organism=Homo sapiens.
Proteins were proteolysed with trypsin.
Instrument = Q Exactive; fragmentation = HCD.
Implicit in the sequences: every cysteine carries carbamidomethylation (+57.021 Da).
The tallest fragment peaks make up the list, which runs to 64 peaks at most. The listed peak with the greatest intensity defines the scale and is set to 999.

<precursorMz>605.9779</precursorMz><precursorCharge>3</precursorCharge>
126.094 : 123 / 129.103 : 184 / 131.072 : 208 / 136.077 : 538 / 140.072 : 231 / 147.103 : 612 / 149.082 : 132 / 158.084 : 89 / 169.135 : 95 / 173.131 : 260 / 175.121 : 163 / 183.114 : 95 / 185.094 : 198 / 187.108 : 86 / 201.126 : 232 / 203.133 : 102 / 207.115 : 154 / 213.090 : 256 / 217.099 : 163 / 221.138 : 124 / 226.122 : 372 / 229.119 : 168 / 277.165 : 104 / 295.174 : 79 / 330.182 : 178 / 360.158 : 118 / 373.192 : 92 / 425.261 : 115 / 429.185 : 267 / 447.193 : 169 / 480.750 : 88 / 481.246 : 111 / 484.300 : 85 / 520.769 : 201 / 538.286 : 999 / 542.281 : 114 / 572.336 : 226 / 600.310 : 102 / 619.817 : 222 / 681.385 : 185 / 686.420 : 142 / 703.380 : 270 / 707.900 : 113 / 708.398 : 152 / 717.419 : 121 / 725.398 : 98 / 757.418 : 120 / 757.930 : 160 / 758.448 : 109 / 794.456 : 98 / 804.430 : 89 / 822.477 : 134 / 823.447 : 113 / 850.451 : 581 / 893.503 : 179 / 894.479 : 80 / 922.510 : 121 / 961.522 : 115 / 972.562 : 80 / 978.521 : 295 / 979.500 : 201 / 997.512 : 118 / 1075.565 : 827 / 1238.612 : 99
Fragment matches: y1 175.121, y4 572.336, y5 703.380, y6 850.451, y8 1075.565, y8²⁺ 538.286, y9²⁺ 619.817, y7-NH3²⁺ 481.246, b2-H2O 213.090, b3-H2O 360.158, b4-H2O 447.193, PQF internal 373.192, imm Y 136.077
Putative peptide: ETFSLYPQFMFHLR (confidence 0.99)
Modified residues: none | Calculated monoisotopic mass: 1814.8814 Da | Error: +16.8 ppm | Share of listed intensity explained: 37% | Bonds covered: 6 of 13 | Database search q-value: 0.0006 | Organism: Homo sapiens | Precursor neutral mass: 1814.912 Da | Cleavage: one end was not made by the enzyme